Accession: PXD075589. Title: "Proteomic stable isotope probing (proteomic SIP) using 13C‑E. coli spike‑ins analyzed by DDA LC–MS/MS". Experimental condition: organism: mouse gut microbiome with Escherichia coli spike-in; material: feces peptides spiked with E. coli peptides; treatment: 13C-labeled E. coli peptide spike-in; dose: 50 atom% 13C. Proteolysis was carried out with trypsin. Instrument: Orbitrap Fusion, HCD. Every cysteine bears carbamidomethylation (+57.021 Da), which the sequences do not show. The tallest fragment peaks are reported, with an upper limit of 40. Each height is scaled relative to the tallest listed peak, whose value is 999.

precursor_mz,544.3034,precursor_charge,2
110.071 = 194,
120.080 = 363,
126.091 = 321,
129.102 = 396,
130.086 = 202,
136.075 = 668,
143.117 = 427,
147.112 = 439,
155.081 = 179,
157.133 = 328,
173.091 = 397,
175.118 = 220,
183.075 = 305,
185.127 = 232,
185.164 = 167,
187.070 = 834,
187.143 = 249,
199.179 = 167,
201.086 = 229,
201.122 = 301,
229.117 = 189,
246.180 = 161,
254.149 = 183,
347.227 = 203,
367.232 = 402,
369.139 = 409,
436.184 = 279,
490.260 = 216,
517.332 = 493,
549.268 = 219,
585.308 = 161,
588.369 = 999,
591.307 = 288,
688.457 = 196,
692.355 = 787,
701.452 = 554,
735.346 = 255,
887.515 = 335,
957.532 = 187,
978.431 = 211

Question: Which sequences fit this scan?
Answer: EAGEIAGLTVK
Assignment confidence: high
Competing matches: none

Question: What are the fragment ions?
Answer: 147.11 (y1 +K) | 246.18 (y2 +V) | 347.23 (y3 +T) | 517.33 (y5 +GL) | 588.37 (y6 +A) | 701.45 (y7 +I) | 887.52 (y9 +GE) | 201.09 (b2 +EA) | 129.10 (y1-H2O) | 130.09 (y1-NH3) | 183.08 (b2-H2O) | 369.14 (b4-H2O) | 173.09 (a2)